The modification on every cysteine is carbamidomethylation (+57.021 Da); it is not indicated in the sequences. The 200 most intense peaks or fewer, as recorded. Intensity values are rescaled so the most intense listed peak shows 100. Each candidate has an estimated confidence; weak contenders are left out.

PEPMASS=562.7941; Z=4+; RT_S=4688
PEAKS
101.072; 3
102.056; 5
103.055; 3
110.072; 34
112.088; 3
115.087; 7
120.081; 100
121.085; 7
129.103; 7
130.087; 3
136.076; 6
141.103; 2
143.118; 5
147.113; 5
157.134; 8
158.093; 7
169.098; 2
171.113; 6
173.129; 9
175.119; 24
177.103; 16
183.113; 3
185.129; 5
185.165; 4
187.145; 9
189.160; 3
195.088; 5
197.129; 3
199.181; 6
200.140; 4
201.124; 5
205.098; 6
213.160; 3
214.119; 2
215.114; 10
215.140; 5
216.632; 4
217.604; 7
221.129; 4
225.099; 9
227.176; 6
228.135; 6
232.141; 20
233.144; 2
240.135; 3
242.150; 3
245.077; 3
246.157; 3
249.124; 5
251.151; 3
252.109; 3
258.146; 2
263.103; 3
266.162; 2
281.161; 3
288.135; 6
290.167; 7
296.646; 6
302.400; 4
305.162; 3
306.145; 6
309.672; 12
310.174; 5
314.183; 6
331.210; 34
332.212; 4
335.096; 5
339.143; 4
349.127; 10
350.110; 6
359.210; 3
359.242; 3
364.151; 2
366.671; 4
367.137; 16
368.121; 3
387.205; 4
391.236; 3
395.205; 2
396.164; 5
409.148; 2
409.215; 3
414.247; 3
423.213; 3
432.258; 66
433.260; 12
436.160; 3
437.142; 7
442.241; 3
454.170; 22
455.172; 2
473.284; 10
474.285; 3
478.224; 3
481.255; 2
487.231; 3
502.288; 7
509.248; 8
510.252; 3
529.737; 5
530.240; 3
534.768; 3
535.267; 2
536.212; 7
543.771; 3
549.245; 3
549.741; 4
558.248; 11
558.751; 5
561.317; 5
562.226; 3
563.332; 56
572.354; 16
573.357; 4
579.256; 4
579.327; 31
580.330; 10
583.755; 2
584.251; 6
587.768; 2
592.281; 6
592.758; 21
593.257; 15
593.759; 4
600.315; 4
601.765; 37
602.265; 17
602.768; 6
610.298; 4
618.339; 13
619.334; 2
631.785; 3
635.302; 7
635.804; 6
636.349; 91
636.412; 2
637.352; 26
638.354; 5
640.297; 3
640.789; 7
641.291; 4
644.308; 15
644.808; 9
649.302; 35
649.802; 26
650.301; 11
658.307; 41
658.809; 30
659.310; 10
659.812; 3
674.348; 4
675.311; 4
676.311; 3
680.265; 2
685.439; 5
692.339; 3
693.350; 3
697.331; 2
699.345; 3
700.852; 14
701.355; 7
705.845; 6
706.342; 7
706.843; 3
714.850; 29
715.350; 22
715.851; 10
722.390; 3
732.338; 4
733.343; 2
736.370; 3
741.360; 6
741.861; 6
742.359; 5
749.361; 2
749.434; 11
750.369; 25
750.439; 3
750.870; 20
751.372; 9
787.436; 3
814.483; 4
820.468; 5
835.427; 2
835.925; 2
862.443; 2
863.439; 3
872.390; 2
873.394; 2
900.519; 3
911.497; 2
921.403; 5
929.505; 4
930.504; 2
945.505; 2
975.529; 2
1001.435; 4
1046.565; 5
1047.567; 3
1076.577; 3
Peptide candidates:
1. DNHSPEIQHGSLLALGFTVGR - 99%
Formula: C98H154N30O31
Precursor error: +3.4 ppm
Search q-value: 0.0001
From protein: Proteasome adapter and scaffold protein ECM29 (ECPAS, Q5VYK3)
Position in protein: 742-762
Species: Homo sapiens
Measured neutral mass: 2247.147 Da
Peak assignments:
101.072  immonium Q
102.056  immonium E
110.072  immonium H
112.088  immonium R-NH3
120.081  immonium F
121.085  immonium F iso1
143.118  internal-LG-CO
157.134  internal-LA-CO
158.093  y(1)-NH3+
171.113  internal-LG
173.129  internal-SL-CO
175.119  y(1)+
177.103  internal-GF-CO
183.113  internal-SL-H2O
185.129  internal-LA
195.088  internal-HG
199.181  internal-LL-CO
201.124  internal-SL
205.098  internal-GF
215.114  y(2)-NH3+
216.632  y(4)++
221.129  internal-FT-CO
225.099  internal-HS
227.176  internal-LL
232.141  y(2)+
233.144  y(2)+ iso1
240.135  internal-GSL-H2O
242.150  internal-IQ
249.124  internal-FT
252.109  internal-NH
258.146  internal-GSL
281.161  y(5)-H2O++
288.135  internal-GFT-H2O
290.167  y(5)++
306.145  internal-GFT
309.672  y(6)-H2O++
310.174  y(6)-H2O++ iso1
314.183  y(3)-NH3+
331.210  y(3)+
332.212  y(3)+ iso1
339.143  a(3)+
349.127  b(3)-H2O+
350.110  b(3)-NH3+
367.137  b(3)+
395.205  internal-HGSL
414.247  y(4)-H2O+
432.258  y(4)+
433.260  y(4)+ iso1
436.160  b(4)-H2O+
437.142  b(4)-NH3+
454.170  b(4)+
455.172  b(4)+ iso1
529.737  b(9)++
530.240  b(9)++ iso1
549.245  b(10)-H2O++
549.741  b(10)-NH3++
558.248  b(10)++
558.751  b(10)++ iso1
579.327  y(5)+
580.330  y(5)+ iso1
592.758  b(11)-H2O++
593.257  b(11)-H2O++ iso1
593.759  b(11)-H2O++ iso2
601.765  b(11)++
602.265  b(11)++ iso1
602.768  b(11)++ iso2
618.339  y(6)-H2O+
636.349  y(6)+
637.352  y(6)+ iso1
638.354  y(6)+ iso2
649.302  b(12)-H2O++
649.802  b(12)-H2O++ iso1
650.301  b(12)-H2O++ iso2
658.307  b(12)++
658.809  b(12)++ iso1
659.310  b(12)++ iso2
659.812  b(12)++ iso3
680.265  b(6)+
705.845  b(13)-H2O++
706.342  b(13)-NH3++
706.843  b(13)-NH3++ iso1
714.850  b(13)++
715.350  b(13)++ iso1
715.851  b(13)++ iso2
741.360  b(14)-H2O++
741.861  b(14)-NH3++
742.359  b(14)-NH3++ iso1
749.434  y(7)+
750.369  b(14)++
750.439  y(7)+ iso1
750.870  b(14)++ iso1
751.372  b(14)++ iso2
820.468  y(8)+
835.427  b(16)++
835.925  b(16)++ iso1
921.403  b(8)+

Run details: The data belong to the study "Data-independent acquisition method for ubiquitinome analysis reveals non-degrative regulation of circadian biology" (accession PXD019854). The analysed material came from Homo sapiens. Sample details: strain: U2OS; material: cells; treatment: MG132 (proteasome inhibitor); dose: 10 µM; time: 4 h; medium: DMEM with 10% fetal bovine serum; extract: diGly (K-ε-GG) antibody enrichment; fraction: pool P1. The proteins had been digested by trypsin. Measured on Q Exactive (HCD).